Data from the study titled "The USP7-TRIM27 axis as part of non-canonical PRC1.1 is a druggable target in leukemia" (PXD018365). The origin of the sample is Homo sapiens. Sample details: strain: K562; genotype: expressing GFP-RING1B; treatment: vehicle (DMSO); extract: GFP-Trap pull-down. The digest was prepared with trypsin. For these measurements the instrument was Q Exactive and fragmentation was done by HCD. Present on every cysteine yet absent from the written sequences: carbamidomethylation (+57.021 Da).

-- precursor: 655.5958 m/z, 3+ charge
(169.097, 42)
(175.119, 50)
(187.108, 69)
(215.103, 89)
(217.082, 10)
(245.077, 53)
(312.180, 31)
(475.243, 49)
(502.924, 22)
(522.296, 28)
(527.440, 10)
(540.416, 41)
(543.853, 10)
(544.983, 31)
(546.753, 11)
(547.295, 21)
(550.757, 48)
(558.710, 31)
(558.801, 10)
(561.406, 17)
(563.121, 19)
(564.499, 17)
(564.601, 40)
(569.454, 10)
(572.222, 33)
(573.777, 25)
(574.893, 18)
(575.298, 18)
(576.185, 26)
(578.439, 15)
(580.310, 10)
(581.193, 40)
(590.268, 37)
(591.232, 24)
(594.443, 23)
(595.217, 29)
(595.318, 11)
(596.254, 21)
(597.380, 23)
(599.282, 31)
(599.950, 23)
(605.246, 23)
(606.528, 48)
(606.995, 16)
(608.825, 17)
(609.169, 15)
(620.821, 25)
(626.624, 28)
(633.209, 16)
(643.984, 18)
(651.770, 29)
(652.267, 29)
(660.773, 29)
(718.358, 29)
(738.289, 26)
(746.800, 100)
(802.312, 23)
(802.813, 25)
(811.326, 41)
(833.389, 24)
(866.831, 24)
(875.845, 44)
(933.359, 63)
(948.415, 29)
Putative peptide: VDEEGDENEDDKDYHR [0.99]
PTMs: none
Monoisotopic mass: 1963.7668 Da
Residues whose order the peaks leave open: G5-D6, N8-E9
Peaks accounted for: 175.12 (y1), 187.11 (a2), 215.10 (b2), 217.08 (DE-CO internal), 245.08 (DE internal), 312.18 (y2), 475.24 (y3), 590.27 (y4), 596.25 (y9 2+), 651.77 (y10-H2O 2+), 652.27 (y10-NH3 2+), 660.77 (y10 2+), 718.36 (y5), 738.29 (y12-NH3 2+), 746.80 (y12 2+), 802.31 (y13-H2O 2+), 802.81 (y13-NH3 2+), 811.33 (y13 2+), 833.39 (y6), 866.83 (y14-H2O 2+), 875.85 (y14 2+), 933.36 (y15 2+), 948.42 (y7)